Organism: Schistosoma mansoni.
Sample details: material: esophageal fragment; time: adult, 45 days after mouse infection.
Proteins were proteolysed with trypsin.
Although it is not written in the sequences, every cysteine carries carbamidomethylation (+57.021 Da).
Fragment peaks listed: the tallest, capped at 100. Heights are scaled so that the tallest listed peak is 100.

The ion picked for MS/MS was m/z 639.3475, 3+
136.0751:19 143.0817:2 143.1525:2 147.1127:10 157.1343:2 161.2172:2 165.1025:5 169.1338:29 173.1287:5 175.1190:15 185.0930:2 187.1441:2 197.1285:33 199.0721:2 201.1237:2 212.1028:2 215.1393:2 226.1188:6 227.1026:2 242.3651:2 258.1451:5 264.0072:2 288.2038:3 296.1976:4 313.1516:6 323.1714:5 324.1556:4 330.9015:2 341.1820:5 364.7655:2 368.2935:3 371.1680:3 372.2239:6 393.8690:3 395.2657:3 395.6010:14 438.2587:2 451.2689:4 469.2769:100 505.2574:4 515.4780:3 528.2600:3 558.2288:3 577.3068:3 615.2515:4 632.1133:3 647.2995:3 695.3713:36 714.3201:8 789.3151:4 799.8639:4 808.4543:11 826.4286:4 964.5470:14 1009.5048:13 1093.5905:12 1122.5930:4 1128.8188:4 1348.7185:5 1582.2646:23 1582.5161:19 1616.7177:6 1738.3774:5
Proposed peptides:
* VPVVYQHEGVLPEPPQK, probability 99%
Modified residues: none | Calculated monoisotopic mass: 1915.0203 Da | Explained intensity: 63% | Cleavages seen: 11 of 16 | From protein: Abl-binding protein-related (A0A3Q0KIR9) | Location: 110-126 | Protein's organism: Schistosoma mansoni | Measured neutral mass: 1915.021 Da
Matched peaks:
136.08  imm(Y)
147.11  y_1
169.13  a_2
197.13  b_2
226.12  PQ internal
227.10  PE internal
258.15  y_2-NH3
296.20  b_3
323.17  PPQ internal
324.16  PEP internal
372.22  y_3
395.27  b_4
451.27  y_4-H2O
469.28  y_4
505.26  b_9++
528.26  VYQH internal
558.23  YQHE internal
695.37  y_6
808.45  y_7
964.55  y_9
1009.50  b_9
1093.59  y_10